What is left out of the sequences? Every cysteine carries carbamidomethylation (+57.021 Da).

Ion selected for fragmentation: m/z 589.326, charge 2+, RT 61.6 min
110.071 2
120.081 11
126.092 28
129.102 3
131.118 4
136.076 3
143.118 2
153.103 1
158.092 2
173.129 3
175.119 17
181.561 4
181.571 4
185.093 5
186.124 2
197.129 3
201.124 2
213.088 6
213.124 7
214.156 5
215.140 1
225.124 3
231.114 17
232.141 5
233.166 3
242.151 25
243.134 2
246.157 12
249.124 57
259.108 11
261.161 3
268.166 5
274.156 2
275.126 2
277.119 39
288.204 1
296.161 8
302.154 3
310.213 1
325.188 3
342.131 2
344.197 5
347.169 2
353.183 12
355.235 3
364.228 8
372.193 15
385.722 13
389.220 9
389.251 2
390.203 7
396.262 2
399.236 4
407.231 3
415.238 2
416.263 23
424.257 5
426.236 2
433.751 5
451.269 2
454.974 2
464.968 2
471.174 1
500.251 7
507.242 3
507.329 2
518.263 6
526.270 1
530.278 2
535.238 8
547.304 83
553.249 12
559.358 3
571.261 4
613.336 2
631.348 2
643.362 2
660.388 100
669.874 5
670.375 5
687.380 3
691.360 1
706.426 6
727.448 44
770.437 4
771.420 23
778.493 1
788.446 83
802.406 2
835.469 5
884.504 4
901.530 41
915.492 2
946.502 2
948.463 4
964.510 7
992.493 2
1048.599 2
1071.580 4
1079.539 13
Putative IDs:
  EFLQIMK[+42.0106]AR: 99%
Mods: acetylation on K7; Elemental formula: C53H88N14O14S; Calculated mass: 1176.6325 Da; Matched intensity: 67%; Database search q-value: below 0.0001; Source protein: Protein transport protein SEC24 (SEC24, P40482); Location: 915-923; Neutral mass: 1176.637 Da
Interpreted peaks: 175.119 = y1; 246.157 = y2; 416.263 = y3; 547.304 = y4; 274.156 = y4++; 660.388 = y5; 788.446 = y6; 901.530 = y7; 451.269 = y7++; 1048.599 = y8; 277.119 = b2; 390.203 = b3; 518.263 = b4; 631.348 = b5; 158.092 = y1-NH3; 399.236 = y3-NH3; 530.278 = y4-NH3; 643.362 = y5-NH3; 771.420 = y6-NH3; 884.504 = y7-NH3; 259.108 = b2-H2O; 372.193 = b3-H2O; 500.251 = b4-H2O; 613.336 = b5-H2O; 249.124 = a2; 214.156 = int. LQ-CO; 233.166 = int. FL-CO; 242.151 = int. LQ; 261.161 = int. FL; 302.154 = int. MK[+42.0106]; 355.235 = int. LQI; 389.220 = int. FLQ; 415.238 = int. IMK[+42.0106]; 120.081 = immonium F; 126.092 = immonium K(ac)-NH3; 143.118 = immonium K(ac)

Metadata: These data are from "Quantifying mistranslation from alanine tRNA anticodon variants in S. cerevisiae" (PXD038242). The biological source of the sample is Saccharomyces cerevisiae. Conditions of this sample: material: cells; medium: medium lacking leucine and uracil. Proteolysis was carried out with trypsin. The spectra come from Orbitrap Eclipse, and fragmentation was by HCD.